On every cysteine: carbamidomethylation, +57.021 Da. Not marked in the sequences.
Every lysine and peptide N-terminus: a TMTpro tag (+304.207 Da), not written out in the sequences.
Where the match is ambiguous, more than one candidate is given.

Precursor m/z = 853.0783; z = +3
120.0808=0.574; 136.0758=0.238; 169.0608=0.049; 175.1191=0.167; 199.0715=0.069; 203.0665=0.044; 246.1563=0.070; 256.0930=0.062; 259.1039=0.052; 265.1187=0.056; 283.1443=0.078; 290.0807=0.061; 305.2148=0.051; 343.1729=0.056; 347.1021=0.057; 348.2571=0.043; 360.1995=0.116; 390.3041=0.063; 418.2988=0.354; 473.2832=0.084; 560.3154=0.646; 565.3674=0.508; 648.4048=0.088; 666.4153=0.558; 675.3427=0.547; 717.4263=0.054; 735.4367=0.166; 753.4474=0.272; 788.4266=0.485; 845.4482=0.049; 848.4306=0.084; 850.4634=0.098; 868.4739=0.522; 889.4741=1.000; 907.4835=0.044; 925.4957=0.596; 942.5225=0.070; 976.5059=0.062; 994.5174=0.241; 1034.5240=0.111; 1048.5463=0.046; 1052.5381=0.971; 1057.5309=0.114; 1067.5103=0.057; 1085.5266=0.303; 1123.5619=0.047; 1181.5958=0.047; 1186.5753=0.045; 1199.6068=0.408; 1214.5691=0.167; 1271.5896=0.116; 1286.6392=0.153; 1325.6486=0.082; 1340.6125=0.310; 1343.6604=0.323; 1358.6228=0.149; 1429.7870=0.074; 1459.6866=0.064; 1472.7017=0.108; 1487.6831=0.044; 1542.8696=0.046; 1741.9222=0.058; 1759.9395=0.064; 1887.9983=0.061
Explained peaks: 120.0808 is imm F | 136.0758 is imm Y | 175.1191 is y1 | 203.0665 is int(SD) | 246.1563 is y2 | 265.1187 is int(YT) | 290.0807 is int(CE) | 305.2148 is whole tag | 343.1729 is y3-NH3 | 347.1021 is int(GCE) | 360.1995 is y3 | 390.3041 is a1 | 418.2988 is b1 | 473.2832 is y4 | 560.3154 is y5 | 565.3674 is b2 | 648.4048 is b3-H2O | 666.4153 is b3 | 675.3427 is y6 | 735.4367 is b4-H2O | 753.4474 is b4 | 788.4266 is y7 | 850.4634 is b5-H2O | 868.4739 is b5 | 889.4741 is y8 | 907.4835 is b6-H2O | 925.4957 is b6 | 1034.5240 is y9-H2O | 1052.5381 is y9 | 1057.5309 is a7 | 1067.5103 is b7-H2O | 1085.5266 is b7 | 1181.5958 is y10-H2O | 1186.5753 is a8 | 1199.6068 is y10 | 1214.5691 is b8 | 1271.5896 is b9 | 1286.6392 is y11 | 1325.6486 is y12-H2O | 1340.6125 is b10-H2O | 1343.6604 is y12 | 1358.6228 is b10 | 1472.7017 is y13 | 1487.6831 is b11-H2O
Possible peptides:
  LFTSDGCEGSFYTLDSLNAR	almost certain
PTMs: only the fixed ones | Elemental formula: C105[13C]7H170N26[15N]2O38S | Calculated monoisotopic mass: 2556.2127 Da | Intensity explained: 89% | Source protein: Huntingtin (Htt, P51111) | Residues: 1773-1792 | Protein's organism: Rattus norvegicus

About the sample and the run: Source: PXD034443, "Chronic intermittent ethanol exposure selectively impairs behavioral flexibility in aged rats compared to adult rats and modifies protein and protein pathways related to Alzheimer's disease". Source organism: Rattus norvegicus. Sample details: material: hippocampus; time: aged (70 weeks old at start); tmt mix: ethanol gavage and water gavage rats; fraction: 4. For digestion, trypsin was used. Acquired on Q Exactive HF.